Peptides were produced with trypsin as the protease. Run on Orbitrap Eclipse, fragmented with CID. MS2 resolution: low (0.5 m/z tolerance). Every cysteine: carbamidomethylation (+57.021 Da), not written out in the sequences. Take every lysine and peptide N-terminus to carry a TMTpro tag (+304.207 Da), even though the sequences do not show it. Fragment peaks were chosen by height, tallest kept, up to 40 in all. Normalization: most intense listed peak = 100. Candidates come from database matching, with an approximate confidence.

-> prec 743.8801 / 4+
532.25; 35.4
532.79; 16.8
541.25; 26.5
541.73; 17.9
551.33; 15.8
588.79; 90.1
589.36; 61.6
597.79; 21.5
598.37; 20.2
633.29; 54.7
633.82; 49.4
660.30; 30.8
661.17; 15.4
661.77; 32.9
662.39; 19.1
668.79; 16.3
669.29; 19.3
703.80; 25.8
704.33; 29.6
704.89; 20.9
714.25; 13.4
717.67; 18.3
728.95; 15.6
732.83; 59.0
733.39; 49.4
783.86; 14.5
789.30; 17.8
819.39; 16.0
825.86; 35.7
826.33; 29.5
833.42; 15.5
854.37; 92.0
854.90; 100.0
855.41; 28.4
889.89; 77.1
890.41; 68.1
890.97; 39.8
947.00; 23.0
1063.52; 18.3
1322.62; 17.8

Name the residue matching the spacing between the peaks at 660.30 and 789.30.
Spacing 129.00 -> glutamate (E), residue mass 129.04.

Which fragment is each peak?
532.25 [b_2] | 551.33 [y_12³⁺] | 633.29 [a_3] | 660.30 [y_6] | 661.17 [y_6 iso1] | 668.79 [y_9²⁺] | 704.33 [y_10²⁺] | 714.25 [y_17³⁺] | 732.83 [y_11²⁺] | 783.86 [b_12²⁺] | 789.30 [y_7] | 819.39 [b_13²⁺] | 825.86 [y_12²⁺] | 833.42 [b_5] | 854.90 [y_13²⁺] | 889.89 [y_14²⁺] | 1063.52 [b_7-H2O] | 1322.62 [b_10]

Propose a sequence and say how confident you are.
LNEGDFTIAGWGADKEGGDQQR
Match probability: 0.99
Next best: nothing close

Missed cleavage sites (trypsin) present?
Missed sites: 1, after K15.